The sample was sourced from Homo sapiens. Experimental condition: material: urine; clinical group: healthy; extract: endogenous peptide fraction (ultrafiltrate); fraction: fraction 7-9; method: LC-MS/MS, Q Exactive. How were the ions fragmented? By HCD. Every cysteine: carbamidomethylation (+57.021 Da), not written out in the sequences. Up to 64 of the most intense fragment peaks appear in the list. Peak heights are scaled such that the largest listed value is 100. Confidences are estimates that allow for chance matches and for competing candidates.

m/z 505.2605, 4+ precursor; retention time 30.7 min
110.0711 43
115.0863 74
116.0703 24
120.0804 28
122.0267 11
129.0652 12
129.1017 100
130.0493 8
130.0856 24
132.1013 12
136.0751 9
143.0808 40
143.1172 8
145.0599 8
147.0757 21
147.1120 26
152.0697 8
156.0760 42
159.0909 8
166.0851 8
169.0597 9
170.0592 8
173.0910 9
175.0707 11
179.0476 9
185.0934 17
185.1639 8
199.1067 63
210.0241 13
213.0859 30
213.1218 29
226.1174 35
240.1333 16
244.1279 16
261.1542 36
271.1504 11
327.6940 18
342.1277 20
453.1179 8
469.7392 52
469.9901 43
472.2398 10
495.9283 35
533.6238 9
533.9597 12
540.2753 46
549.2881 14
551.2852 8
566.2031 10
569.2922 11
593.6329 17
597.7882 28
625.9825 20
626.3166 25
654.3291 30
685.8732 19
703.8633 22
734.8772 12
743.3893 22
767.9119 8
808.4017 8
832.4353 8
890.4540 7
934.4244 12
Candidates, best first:
- AAPDEKVLDSGFREIENK [very high]
Modified residues: none
Formula: C87H140N24O31
Monoisotopic mass: 2017.0116 Da
Share of listed intensity explained: 51%
Bond coverage: 10 of 17
Protein's organism: Homo sapiens
What each peak is:
147.1120  y1 +K
261.1542  y2 +N
540.2753  y9^2+
597.7882  y10^2+ +D
654.3291  y11^2+ +L
703.8633  y12^2+ +V
767.9119  y13^2+ +K
832.4353  y14^2+ +E
593.6329  y15^3+ +D
625.9825  y16^3+ +P
469.7392  y16^4+
143.0808  b2 +AA
240.1333  b3 +P
129.1017  y1-H2O
130.0856  y1-NH3
244.1279  y2-NH3
115.0863  a2
342.1277  int PDE
472.2398  int DEKV
569.2922  int PDEKV
120.0804  imm(F)
469.9901  y16^4+ 13C
626.3166  y16^3+ 13C